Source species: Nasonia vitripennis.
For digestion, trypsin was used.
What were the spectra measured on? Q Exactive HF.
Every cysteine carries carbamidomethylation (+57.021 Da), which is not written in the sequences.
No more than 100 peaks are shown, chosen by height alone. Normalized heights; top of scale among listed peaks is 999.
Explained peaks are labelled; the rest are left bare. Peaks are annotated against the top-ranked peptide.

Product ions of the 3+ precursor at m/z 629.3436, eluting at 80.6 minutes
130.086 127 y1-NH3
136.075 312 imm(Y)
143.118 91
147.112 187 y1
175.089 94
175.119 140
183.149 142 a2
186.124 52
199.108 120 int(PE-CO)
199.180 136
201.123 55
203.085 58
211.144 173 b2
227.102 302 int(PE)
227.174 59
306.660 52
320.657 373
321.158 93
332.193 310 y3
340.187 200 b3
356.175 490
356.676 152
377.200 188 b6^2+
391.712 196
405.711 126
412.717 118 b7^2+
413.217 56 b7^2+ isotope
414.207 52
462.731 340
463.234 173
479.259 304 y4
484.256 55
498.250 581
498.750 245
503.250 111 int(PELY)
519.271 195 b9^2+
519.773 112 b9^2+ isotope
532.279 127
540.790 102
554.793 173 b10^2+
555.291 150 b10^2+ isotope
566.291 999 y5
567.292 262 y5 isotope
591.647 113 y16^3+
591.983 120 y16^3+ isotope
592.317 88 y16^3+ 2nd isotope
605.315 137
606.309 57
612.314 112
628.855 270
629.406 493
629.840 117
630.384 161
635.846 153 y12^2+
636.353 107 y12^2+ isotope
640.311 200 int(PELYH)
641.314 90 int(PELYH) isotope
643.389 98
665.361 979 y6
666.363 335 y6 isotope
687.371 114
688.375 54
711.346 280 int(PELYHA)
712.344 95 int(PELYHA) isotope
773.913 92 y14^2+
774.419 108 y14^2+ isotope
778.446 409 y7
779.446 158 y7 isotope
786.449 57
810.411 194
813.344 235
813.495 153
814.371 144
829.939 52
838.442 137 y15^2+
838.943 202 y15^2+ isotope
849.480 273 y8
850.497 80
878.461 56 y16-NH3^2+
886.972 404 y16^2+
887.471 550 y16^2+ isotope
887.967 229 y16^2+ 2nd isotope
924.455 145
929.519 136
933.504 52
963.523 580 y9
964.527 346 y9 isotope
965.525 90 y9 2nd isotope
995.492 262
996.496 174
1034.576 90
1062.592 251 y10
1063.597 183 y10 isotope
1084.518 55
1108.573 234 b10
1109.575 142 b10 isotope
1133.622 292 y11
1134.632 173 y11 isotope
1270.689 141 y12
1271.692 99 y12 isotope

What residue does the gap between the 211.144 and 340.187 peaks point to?
The two peaks differ by 129.043; this matches glutamate (E), residue mass 129.043.

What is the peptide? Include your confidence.
IPELYHAVNALVSFGQK - 99%